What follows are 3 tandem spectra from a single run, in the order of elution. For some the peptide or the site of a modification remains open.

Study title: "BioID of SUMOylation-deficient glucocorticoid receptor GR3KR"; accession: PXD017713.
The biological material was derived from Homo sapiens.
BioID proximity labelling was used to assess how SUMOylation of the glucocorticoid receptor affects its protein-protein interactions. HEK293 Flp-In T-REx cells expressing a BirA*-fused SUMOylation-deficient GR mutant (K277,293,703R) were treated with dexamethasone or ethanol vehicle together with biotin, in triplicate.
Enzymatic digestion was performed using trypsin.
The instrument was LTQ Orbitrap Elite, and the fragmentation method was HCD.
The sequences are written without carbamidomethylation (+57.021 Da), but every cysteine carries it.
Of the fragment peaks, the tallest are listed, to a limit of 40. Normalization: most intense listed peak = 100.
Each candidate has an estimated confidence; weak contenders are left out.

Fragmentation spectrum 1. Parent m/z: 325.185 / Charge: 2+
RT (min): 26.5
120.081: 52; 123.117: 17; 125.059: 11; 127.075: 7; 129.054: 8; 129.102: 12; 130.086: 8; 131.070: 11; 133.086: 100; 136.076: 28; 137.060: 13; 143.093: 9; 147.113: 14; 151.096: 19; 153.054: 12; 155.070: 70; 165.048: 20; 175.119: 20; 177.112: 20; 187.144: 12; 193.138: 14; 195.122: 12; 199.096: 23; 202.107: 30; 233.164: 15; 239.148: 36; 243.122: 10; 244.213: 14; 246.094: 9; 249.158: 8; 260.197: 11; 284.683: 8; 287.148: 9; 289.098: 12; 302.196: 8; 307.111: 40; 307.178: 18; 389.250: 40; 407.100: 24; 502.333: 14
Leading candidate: unknown
Observed mass: 648.355 Da

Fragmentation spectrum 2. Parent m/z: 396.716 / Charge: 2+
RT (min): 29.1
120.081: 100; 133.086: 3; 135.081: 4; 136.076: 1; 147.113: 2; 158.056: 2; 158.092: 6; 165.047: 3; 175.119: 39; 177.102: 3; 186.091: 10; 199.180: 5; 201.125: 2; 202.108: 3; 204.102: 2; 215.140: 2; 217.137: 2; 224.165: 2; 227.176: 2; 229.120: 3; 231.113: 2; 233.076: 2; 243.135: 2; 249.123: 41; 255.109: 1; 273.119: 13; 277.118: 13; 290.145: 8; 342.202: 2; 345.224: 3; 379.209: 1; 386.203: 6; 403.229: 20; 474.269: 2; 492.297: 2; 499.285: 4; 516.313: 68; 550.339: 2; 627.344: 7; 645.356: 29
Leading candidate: FEIGQAK
Estimated probability: 75%
Observed mass: 791.417 Da
Explained peaks: imm. F 120.081; y1 147.113; y2-NH3 201.125; int EI-CO 215.140; int EI 243.135; a2 249.123; b2 277.118; y4-NH3 386.203; y4 403.229; y5-NH3 499.285; y5 516.313; y6-H2O 627.344; y6 645.356

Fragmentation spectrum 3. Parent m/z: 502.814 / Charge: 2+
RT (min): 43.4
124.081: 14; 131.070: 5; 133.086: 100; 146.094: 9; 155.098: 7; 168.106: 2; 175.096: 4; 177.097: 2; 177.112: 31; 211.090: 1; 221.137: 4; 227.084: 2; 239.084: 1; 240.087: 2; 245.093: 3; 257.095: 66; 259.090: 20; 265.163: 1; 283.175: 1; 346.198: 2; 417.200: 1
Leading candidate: no peptide assigned
Observed mass: 1003.613 Da